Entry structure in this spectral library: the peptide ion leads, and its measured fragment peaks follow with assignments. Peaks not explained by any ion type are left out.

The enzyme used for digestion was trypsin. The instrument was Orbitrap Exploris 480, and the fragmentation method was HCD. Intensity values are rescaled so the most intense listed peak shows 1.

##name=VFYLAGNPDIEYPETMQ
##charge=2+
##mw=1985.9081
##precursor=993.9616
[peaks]
120.081: 0.071 imm. F
130.050: 0.361 y1-NH3
136.075: 0.278 imm. Y
147.076: 1.000 y1
199.107: 0.068 int PE-CO
205.100: 0.084 int TM-CO
213.087: 0.080 int PD
219.149: 0.088 a2
227.102: 0.271 int PE
233.095: 0.055 int TM
247.144: 0.215 b2
278.117: 0.365 y2
310.139: 0.348 int PET-H2O
326.170: 0.061 int PDI
328.150: 0.423 int PET
379.164: 0.144 y3
390.165: 0.051 int EYP
410.207: 0.244 b3
424.222: 0.072 int FYL
455.216: 0.130 int PDIE
459.190: 0.153 int PETM
495.259: 0.067 int FYLA
523.292: 0.069 b4
587.248: 0.162 y5-H2O
594.327: 0.090 b5
605.259: 0.872 y5
618.275: 0.147 int PDIEY
651.351: 0.054 b6
748.366: 0.185 b7-NH3
765.392: 0.145 b7
768.322: 0.206 y6
977.476: 0.051 b9
1219.597: 0.089 b11
1382.665: 0.062 b12
Posterior probability: 99%

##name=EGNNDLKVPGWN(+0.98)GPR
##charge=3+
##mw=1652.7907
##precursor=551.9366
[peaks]
155.082: 0.083 int PG
159.092: 0.507 imm. W
169.061: 0.144 b2-H2O
175.119: 0.140 y1
242.186: 0.121 int LK
283.104: 0.124 b3-H2O
329.193: 0.896 y3
341.160: 0.111 int PGW
392.690: 0.439 y7++
444.219: 0.495 y4
512.171: 0.427 b5-H2O
630.300: 0.168 y5
687.320: 0.419 y6
784.372: 1.000 y7
852.420: 0.136 b8-H2O
883.443: 0.148 y8
Posterior probability: 99%

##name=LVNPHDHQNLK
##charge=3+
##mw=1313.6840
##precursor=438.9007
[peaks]
110.071: 0.364 imm. H
129.102: 0.443 y1-H2O
130.086: 0.189 y1-NH3
147.113: 0.307 y1
185.165: 1.000 a2
213.160: 0.210 b2
214.118: 0.112 int VN
235.119: 0.172 int PH
253.093: 0.185 int HD
260.197: 0.111 y2
374.238: 0.086 y3
437.220: 0.063 y7-H2O++
446.225: 0.750 y7++
485.271: 0.066 y4-NH3
485.745: 0.095 y8-H2O++
486.245: 0.109 y8-H2O++ 13C
494.751: 0.686 y8++
502.297: 0.078 y4
542.765: 0.098 y9-H2O++
543.262: 0.108 y9-NH3++
551.772: 0.137 y9++
601.307: 0.131 y10++
639.356: 0.274 y5
729.306: 0.072 int PHDHQN
754.384: 0.301 y6
891.442: 0.206 y7
988.495: 0.139 y8
Posterior probability: 99%